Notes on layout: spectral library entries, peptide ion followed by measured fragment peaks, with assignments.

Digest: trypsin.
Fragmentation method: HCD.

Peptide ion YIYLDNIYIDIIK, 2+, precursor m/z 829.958
175.12; 22
188.89; 7
218.93; 7
229.50; 11
244.09; 8
249.16; 100 = a2
260.20; 8 = y2
277.15; 38 = b2
309.09; 8
343.16; 10 = LDN internal
392.18; 12 = YLD internal
440.22; 16 = b3
468.22; 8
488.31; 21 = y4
574.29; 8
598.32; 10
764.45; 20 = y6
806.38; 8
808.40; 8
1061.60; 97
1106.63; 15 = y9
1219.69; 11 = y10
1220.68; 11
1382.76; 15 = y11
1384.77; 8
How sure: firm, 99%

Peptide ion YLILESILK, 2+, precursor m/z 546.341
120.08; 8
129.10; 7 = y1-H2O
130.09; 6 = y1-NH3
136.08; 100 = imm(Y)
136.09; 5
147.11; 12 = y1
166.05; 3
173.13; 4 = SI-CO internal
189.42; 3
199.18; 11 = LI-CO internal
201.12; 4 = SI internal
207.24; 3
227.18; 8 = LI internal
243.14; 4 = LE internal
243.39; 3
249.16; 76 = a2
260.20; 10 = y2
277.16; 30 = b2
312.16; 8 = LES-H2O internal
330.17; 8 = LES internal
425.24; 10
443.25; 9 = ILES internal
460.31; 9 = y4
538.33; 7
556.33; 5
589.36; 12 = y5
702.44; 29 = y6
815.53; 42 = y7
816.52; 19
928.62; 8 = y8
929.59; 3
1027.08; 3
How sure: firm, 99%

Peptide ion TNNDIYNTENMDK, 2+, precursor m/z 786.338
171.08; 7
178.70; 6
188.10; 7 = a2
198.09; 7 = b2-H2O
199.07; 9 = b2-NH3
216.10; 46 = b2
226.12; 6
230.08; 18 = ND internal
327.10; 7
343.16; 9 = NDI internal
344.12; 7 = NND internal
393.18; 6 = y3
410.13; 8
411.12; 17
428.14; 16 = b4-NH3
445.17; 38 = b4
507.23; 20 = y4
513.24; 8
623.29; 6
636.27; 17 = y5
737.31; 30 = y6
795.32; 7
834.32; 7 = y7-NH3
851.36; 40 = y7
996.40; 6 = y8-H2O
997.39; 11 = y8-NH3
1014.43; 100 = y8
1127.50; 26 = y9
1128.52; 11
1166.04; 8
1242.54; 13 = y10
1243.52; 9
1245.60; 10
1339.57; 8 = y11-NH3
1356.57; 24 = y11
1481.59; 8
How sure: firm, 99%

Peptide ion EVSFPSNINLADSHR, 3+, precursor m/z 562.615
156.10; 8
157.10; 14 = PS-CO internal
171.08; 15
175.12; 19 = y1
178.05; 21
183.11; 45
185.09; 14 = PS internal
200.14; 14 = NI-CO internal
201.12; 100 = a2
207.11; 42
211.11; 12 = b2-H2O
219.08; 7
228.13; 10 = NI internal
229.12; 19 = b2
231.06; 7
280.13; 10
281.13; 13 = PSN-H2O internal
298.14; 22 = b3-H2O
299.14; 36 = PSN internal
384.23; 19
399.21; 40 = y3
412.22; 11 = PSNI internal
509.24; 8
514.24; 28 = y4
520.27; 7 = y9 2+
526.26; 12 = PSNIN internal
585.28; 56 = y5
603.81; 14
604.30; 14
612.31; 70 = y11 2+
698.36; 30 = y6
765.35; 8
794.38; 7
795.38; 13 = y7-NH3
812.40; 69 = y7
925.49; 18 = y8
1039.53; 18 = y9
1126.56; 22 = y10
1223.63; 12
1224.61; 13
How sure: firm, 99%

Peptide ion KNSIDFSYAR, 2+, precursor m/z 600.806
127.09; 10
129.10; 56
130.09; 8
136.08; 33 = imm(Y)
141.10; 14
147.11; 17
169.10; 14
175.12; 18 = y1
186.12; 100
214.12; 28
226.08; 8
226.12; 10 = b2-NH3
243.11; 13
244.09; 7
244.14; 5
244.17; 18
261.16; 18
300.16; 9
314.15; 12
328.16; 7
330.19; 5
332.19; 17
345.19; 5
445.28; 12
542.26; 5
554.23; 7
560.30; 18
573.35; 10
592.30; 8
643.32; 15 = y5
673.39; 18
744.43; 27
758.35; 16 = y6
871.43; 7 = y7
872.48; 10
958.46; 22 = y8
969.50; 9
986.53; 25
1072.50; 30 = y9
1083.49; 6
How sure: firm, 99%

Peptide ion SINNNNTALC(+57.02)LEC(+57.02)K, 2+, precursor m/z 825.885
173.13; 100 = a2
201.12; 24 = b2
212.07; 10
216.69; 6
229.09; 21 = NN internal
307.14; 62 = y2
315.17; 6 = b3
326.11; 12
343.14; 10 = NNN internal
403.17; 9 = C(+57.02)LE internal
418.18; 18 = y3-H2O
436.19; 25 = y3
494.31; 6
526.22; 7 = b5-NH3
529.33; 15
541.20; 7
543.25; 8 = b5
549.27; 26 = y4
612.24; 7
616.35; 8
623.24; 6
688.34; 7
691.28; 8
708.29; 7
709.30; 74 = y5
724.30; 6
776.34; 6
808.36; 9
808.85; 6
822.39; 59 = y6
893.42; 46 = y7
994.48; 30 = y8
1091.49; 9 = y9-NH3
1108.52; 25 = y9
1205.54; 11 = y10-NH3
1206.52; 8
1222.55; 23 = y10
1336.60; 19 = y11
1433.65; 8
1450.66; 10 = y12
How sure: firm, 99%